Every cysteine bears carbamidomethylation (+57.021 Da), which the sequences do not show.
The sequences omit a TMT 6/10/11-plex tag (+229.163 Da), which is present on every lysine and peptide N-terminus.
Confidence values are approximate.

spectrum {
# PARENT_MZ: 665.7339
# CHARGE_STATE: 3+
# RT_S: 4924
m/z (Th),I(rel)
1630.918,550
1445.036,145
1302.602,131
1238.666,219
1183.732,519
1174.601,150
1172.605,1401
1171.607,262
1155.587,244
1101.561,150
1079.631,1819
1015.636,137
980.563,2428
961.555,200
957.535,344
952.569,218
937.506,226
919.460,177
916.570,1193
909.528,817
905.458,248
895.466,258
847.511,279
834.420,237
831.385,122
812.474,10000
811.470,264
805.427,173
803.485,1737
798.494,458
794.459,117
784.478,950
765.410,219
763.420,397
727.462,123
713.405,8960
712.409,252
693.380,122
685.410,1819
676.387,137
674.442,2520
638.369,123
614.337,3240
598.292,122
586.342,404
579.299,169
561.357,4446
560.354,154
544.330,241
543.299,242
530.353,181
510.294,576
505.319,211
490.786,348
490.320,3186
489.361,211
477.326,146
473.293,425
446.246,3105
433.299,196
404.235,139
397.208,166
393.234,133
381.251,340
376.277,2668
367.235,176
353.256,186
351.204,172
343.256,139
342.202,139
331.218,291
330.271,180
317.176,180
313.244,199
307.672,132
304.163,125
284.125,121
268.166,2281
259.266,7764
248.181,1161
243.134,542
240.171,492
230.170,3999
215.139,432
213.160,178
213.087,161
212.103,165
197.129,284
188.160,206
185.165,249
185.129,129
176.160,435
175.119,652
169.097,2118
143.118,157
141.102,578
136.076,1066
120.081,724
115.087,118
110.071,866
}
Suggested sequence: TDPAVVPAVIEIANK
Confidence: 0.99
Elemental formula: C85[13C]8H157N19[15N]2O26
Calculated mass: 1994.1818 Da
Error: -1.0 ppm
Share of listed intensity explained: 72%
Bond coverage: 14 of 14
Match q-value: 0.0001
Protein: Putative sporulation hydrolase CotR (cotR, O06996)
Protein's organism: Bacillus subtilis
Observed mass: 1994.180 Da
Order not fixed by the main ion series: none
What each peak is: 141.102 int(PA-CO) | 169.097 int(PA) | 185.129 int(IA) | 185.165 int(VI-CO) | 197.129 int(VP) | 213.087 int(DP) | 213.160 int(VI) | 215.139 int(IE-CO) | 230.170 whole tag | 243.134 int(IE) | 268.166 int(PAV) | 284.125 int(DPA) | 331.218 b1 | 342.202 int(VIE) | 367.235 int(PAVV) | 376.277 y1 | 381.251 int(PAVI) | 446.246 b2 | 473.293 y2-NH3 | 490.320 y2 | 510.294 int(PAVIE) | 543.299 b3 | 544.330 y3-NH3 | 561.357 y3 | 586.342 a4 | 614.337 b4 | 674.442 y4 | 685.410 a5 | 713.405 b5 | 784.478 a6 | 794.459 b6-H2O | 803.485 y5 | 812.474 b6 | 909.528 b7 | 916.570 y6 | 952.569 a8 | 980.563 b8 | 1015.636 y7 | 1079.631 b9 | 1183.732 y9

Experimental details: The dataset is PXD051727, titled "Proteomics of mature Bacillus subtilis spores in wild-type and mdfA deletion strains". Derived from Bacillus subtilis PY79. Recorded for this sample: strain: PY79; material: mature spores; extract: high pH reversed-phase peptide fraction; fraction: 5. enzyme=trypsin. Data acquired on Orbitrap Fusion.